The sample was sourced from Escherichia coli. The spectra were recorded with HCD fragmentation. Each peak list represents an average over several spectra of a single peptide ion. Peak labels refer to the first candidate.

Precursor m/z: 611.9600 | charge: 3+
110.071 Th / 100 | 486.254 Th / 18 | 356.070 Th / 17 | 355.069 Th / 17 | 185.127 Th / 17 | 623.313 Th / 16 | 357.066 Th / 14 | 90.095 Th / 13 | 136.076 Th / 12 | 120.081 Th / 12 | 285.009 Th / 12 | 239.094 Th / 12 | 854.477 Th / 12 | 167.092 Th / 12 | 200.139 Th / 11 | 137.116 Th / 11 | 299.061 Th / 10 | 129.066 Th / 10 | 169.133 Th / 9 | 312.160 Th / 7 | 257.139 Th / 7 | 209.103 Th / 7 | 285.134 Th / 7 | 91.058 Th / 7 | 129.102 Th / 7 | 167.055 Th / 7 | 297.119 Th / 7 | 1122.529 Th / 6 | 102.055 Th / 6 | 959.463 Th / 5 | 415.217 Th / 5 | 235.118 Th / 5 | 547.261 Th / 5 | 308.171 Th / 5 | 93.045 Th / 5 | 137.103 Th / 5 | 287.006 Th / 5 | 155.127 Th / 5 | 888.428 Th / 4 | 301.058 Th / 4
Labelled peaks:
ion	m/z
y1	185.127
y3	415.217
y4	486.254
y5	623.313
y5++	312.160
y8	888.428
y9	959.463
y10	1122.529
y4-NH3++	235.118
b3-H2O	297.119
b5-H2O	547.261
a1	102.055
int(AG)	129.066
int(HA)	209.103
int(HF-CO)	257.139
int(HF)	285.134
int(GLH)	308.171
imm. H	110.071
imm. F	120.081
imm. Y	136.076
Candidates:
  EQGLHFYAAGHHATER[Label:13C(6)15N(4)] (90%)
PTMs: a heavy SILAC label on R16
Calculated monoisotopic mass: 1832.8582 Da
Backbone bonds with an ion: 7 of 15
Residues whose order the peaks leave open: E1-F6, A9-H11, T14-E15